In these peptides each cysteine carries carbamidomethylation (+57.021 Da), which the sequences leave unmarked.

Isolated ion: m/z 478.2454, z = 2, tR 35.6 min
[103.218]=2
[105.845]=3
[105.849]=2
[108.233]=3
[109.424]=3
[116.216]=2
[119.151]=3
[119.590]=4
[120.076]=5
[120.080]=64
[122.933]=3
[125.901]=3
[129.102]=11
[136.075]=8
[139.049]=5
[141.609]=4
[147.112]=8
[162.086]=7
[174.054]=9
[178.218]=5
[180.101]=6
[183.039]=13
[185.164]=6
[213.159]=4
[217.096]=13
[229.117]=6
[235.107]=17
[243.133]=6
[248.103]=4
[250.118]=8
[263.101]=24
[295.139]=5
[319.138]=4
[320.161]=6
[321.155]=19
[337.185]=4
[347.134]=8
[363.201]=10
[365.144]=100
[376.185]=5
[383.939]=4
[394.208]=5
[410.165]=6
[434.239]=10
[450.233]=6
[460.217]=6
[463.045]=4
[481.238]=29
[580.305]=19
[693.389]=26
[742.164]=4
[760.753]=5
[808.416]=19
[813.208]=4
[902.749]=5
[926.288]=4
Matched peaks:
y1+: 147.112
y2+: 337.185
y3+: 394.208
y4+: 481.238
y5+: 580.305
y6+: 693.389
y7+: 808.416
b2+: 263.101
b3+: 376.185
y1-H2O+: 129.102
y2-NH3+: 320.161
a2+: 235.107
immonium F: 120.080
Likeliest peptide: FDLVSGW[Trp->Kynurenin]K
Match probability: 0.90
Competing matches: none in contention
Mods: oxidation to kynurenine on W7
Formula: C45H66N10O13
Calculated monoisotopic mass: 954.4811 Da
Precursor error: -5.1 ppm
Bonds covered: 7 of 7
Species: Flavobacterium johnsoniae
Measured neutral mass: 954.476 Da
Residues whose order the peaks leave open: none

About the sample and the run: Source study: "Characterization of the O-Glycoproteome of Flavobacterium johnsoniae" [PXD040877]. Sampled organism(s): Flavobacterium johnsoniae UW101. Experimental condition: strain: UW101; material: soluble fraction; extract: SDS-PAGE gel bands, trypsin digest. Digested with trypsin. Acquisition instrument: Orbitrap Fusion Lumos.